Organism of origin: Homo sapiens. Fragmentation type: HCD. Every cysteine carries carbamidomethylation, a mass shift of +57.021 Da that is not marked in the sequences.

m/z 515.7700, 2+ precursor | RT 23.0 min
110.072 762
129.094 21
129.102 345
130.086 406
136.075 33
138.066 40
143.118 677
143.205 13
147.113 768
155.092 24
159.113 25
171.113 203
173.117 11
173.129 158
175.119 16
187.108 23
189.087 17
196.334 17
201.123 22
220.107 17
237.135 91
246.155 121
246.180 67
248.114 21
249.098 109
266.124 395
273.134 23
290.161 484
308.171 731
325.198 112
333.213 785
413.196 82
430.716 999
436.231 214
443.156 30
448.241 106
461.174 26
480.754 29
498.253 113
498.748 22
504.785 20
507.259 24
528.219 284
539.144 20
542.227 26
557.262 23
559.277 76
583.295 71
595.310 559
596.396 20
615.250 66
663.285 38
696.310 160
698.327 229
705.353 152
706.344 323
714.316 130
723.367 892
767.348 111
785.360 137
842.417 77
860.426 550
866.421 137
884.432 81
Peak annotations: 147.113 y1, 246.180 y2, 333.213 y3, 448.241 y4, 595.310 y5, 723.367 y6, 860.426 y7, 430.716 y7++, 171.113 b2, 308.171 b3, 436.231 b4, 583.295 b5, 698.327 b6, 785.360 b7, 884.432 b8, 129.102 y1-H2O, 130.086 y1-NH3, 705.353 y6-H2O, 706.344 y6-NH3, 842.417 y7-H2O, 290.161 b3-H2O, 767.348 b7-H2O, 866.421 b8-H2O, 143.118 a2, 507.259 prec-NH3++, 159.113 internal-SV-CO, 187.108 internal-SV, 237.135 internal-VH, 266.124 internal-HQ, 413.196 internal-HQF, 528.219 internal-HQFD, 110.072 H immonium
Suggested sequence: AVHQFDSVK
Assignment confidence: very high, 99%
Runners-up: n/a
Formula: C46H71N13O14 | Matched intensity: 87% | Cleavages seen: 7 of 8 | Protein: Glutamyl aminopeptidase (ENPEP, Q07075)